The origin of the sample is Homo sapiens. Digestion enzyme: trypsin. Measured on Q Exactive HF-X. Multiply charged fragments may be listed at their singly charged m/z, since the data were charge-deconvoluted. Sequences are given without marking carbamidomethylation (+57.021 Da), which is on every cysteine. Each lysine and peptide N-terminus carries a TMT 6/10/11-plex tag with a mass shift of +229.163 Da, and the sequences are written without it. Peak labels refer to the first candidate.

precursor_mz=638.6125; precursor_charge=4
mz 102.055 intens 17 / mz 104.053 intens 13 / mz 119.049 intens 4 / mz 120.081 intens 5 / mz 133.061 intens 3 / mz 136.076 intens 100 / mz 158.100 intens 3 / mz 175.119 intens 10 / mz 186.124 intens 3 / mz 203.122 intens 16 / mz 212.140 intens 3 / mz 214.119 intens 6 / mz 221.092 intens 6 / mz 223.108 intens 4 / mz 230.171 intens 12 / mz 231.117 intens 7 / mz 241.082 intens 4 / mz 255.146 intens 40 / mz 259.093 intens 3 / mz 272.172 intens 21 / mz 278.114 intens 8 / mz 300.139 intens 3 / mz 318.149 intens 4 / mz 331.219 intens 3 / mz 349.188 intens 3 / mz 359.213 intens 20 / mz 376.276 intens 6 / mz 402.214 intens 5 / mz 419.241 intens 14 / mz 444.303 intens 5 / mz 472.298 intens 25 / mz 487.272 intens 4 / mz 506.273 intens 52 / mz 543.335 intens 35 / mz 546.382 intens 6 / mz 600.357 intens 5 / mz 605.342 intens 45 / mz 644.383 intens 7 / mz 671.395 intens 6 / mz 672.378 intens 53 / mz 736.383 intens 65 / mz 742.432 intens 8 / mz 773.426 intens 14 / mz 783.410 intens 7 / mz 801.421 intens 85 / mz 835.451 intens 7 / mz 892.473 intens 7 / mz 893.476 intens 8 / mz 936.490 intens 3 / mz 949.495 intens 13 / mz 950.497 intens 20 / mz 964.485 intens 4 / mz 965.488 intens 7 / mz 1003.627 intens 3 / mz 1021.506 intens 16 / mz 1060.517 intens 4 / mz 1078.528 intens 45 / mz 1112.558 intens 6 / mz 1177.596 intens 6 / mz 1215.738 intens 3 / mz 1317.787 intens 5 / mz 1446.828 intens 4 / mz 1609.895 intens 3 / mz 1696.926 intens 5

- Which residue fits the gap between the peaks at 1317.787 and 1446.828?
  The gap equals 129.041 and corresponds to glutamate (E), which has a residue mass of 129.043.

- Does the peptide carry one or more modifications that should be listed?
  No.

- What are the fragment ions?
  175.119	y_1
272.172	y_2
1003.627	y_7
1317.787	y_10
1446.828	y_11
1609.895	y_12
1696.926	y_13
487.272	b_2
600.357	b_3
671.395	b_4
742.432	b_5
255.146	y_2-NH3
543.335	y_8-NH3^2
102.055	immonium E
120.081	immonium F
136.076	immonium Y
230.171	tag ion

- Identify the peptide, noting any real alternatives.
  QELAAISYETNVLGFKGPR
Match confidence: 98%
Competing matches: none